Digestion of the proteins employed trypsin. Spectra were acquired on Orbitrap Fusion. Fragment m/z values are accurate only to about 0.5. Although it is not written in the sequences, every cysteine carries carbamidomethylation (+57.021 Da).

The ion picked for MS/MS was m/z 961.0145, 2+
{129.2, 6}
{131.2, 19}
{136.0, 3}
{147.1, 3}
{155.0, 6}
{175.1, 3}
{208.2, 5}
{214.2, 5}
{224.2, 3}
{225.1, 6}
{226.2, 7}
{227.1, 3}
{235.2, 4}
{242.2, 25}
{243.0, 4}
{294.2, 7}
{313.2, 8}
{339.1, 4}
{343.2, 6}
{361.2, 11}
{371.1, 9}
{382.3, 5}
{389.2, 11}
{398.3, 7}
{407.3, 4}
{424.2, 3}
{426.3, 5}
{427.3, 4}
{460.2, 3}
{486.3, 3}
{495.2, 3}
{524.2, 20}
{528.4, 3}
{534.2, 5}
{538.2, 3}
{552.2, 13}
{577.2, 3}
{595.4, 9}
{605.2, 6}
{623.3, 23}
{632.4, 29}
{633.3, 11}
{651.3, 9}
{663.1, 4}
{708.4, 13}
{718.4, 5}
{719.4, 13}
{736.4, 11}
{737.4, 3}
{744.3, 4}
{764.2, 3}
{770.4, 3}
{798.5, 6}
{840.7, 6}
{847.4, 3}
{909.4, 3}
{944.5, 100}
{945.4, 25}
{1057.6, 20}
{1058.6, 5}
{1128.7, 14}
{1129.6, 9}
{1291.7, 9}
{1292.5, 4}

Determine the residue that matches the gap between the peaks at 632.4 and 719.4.
The gap amounts to 87.0; the matching residue is serine (S) at residue mass 87.0.

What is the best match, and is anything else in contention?
LQPGSFYALPQSPQLFK
Assignment confidence: very strong, 99%

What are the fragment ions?
129.2  y1-H2O
136.0  imm. Y
147.1  y1
214.2  a2
224.2  b2-H2O
225.1  b2-NH3
242.2  b2
294.2  y2
339.1  b3
407.3  y3
632.4  y5
633.3  y5 13C
719.4  y6
944.5  y8
945.4  y8 13C
1057.6  y9
1058.6  y9 13C
1128.7  y10
1129.6  y10 13C
1291.7  y11
1292.5  y11 13C

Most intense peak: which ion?
That's y8 at m/z 944.5, in other words the last 8 residues (PQSPQLFK), charge 1+.

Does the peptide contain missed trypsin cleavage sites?
No, none.